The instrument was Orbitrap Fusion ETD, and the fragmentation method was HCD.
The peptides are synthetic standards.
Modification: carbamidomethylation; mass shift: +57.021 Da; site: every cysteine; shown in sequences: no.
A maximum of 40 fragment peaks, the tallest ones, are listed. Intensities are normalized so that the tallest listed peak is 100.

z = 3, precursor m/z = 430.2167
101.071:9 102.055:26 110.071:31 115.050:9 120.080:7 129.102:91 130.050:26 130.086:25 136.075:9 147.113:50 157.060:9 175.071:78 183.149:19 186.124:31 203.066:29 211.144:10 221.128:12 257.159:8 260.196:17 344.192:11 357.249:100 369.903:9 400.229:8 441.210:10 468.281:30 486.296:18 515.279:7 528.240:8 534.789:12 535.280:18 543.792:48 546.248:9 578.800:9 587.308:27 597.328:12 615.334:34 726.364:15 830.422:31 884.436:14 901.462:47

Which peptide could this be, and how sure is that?
1) DSGKASQEEPLK: almost certain

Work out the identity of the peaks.
101.071 -> Imm-Q | 102.055 -> Imm-E | 129.102 -> y1-H2O | 130.086 -> y1-NH3 | 147.113 -> y1 | 175.071 -> a2 | 183.149 -> internal PL-CO | 186.124 -> internal GK | 203.066 -> b2 | 211.144 -> internal PL | 257.159 -> internal GKA | 260.196 -> y2 | 344.192 -> internal SGKA | 357.249 -> y3 | 441.210 -> b5-H2O | 468.281 -> y4-H2O | 486.296 -> y4 | 515.279 -> y9 2+ | 528.240 -> b6-H2O | 534.789 -> y10-H2O 2+ | 535.280 -> y10-NH3 2+ | 543.792 -> y10 2+ | 546.248 -> b6 | 578.800 -> y11-NH3 2+ | 587.308 -> y11 2+ | 597.328 -> y5-H2O | 615.334 -> y5 | 726.364 -> y6-NH3 | 830.422 -> y7 | 884.436 -> y8-NH3 | 901.462 -> y8